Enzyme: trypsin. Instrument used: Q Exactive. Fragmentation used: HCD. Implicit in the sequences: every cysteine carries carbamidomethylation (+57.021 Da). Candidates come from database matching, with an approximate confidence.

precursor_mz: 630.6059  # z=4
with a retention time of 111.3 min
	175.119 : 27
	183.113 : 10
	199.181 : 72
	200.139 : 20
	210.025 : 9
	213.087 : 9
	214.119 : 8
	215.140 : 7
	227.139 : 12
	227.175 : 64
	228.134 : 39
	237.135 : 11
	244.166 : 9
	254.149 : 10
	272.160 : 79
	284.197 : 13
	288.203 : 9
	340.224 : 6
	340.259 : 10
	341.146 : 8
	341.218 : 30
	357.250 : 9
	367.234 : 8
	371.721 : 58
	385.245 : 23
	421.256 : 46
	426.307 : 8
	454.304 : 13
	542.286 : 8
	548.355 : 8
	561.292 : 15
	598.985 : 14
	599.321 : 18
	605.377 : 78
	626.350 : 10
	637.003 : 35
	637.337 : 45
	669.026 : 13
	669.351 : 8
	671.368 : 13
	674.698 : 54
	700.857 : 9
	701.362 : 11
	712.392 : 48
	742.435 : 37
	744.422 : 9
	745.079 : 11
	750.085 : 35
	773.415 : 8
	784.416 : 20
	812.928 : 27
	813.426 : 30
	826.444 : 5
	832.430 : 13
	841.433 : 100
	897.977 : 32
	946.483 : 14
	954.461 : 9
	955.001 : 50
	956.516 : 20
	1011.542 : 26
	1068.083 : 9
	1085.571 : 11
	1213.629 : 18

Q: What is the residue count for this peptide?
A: Residue count: 23.

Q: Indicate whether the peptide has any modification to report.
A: The answer is no.

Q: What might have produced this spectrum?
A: TGILLLNLGGPEKQEDVHGFLLR
Estimated probability: 0.99
Runners-up: none in contention

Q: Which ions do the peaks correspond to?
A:
175.119,y1
199.181,int(IL-CO)
200.139,int(LN-CO)
227.175,int(IL)
228.134,int(LN)
237.135,int(VH)
244.166,a3
254.149,b3-H2O
272.160,b3
284.197,int(GIL)
288.203,y2
340.259,int(ILL)
341.146,int(GGPE)
341.218,int(LLN)
357.250,a4
367.234,b4-H2O
371.721,y6 2+
385.245,b4
421.256,y7 2+
454.304,int(LLLN)
542.286,y14 3+
548.355,y4
561.292,y15 3+
598.985,y16 3+
599.321,y16 3+ M+1
605.377,y5
626.350,prec-NH3 4+
637.003,y17 3+
637.337,y17 3+ M+1
671.368,y11 2+
674.698,y18 3+
712.392,y19 3+
742.435,y6
750.085,y20 3+
784.416,y13 2+
812.928,y14 2+
813.426,y14 2+ M+1
832.430,y15-H2O 2+
841.433,y15 2+
897.977,y16 2+
946.483,y17-NH3 2+
955.001,y17 2+
1011.542,y18 2+
1068.083,y19 2+
1085.571,y9
1213.629,y10

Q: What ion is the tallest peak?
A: m/z 841.433 corresponds to y15 2+, i.e. the last 15 residues (GGPEKQEDVHGFLLR), charge 2+.

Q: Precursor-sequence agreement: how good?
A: With a calculated m/z of 630.6050, the error comes to +1.5 ppm.

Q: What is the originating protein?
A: Ferrochelatase (NEMVEDRAFT_v1g186132, A7S629), residues 53 to 75 (shared; other genes: 1).

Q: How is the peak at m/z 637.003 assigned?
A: The ion y17 3+ gives the peak at m/z 637.003; it corresponds to the last 17 residues (NLGGPEKQEDVHGFLLR), charge 3+.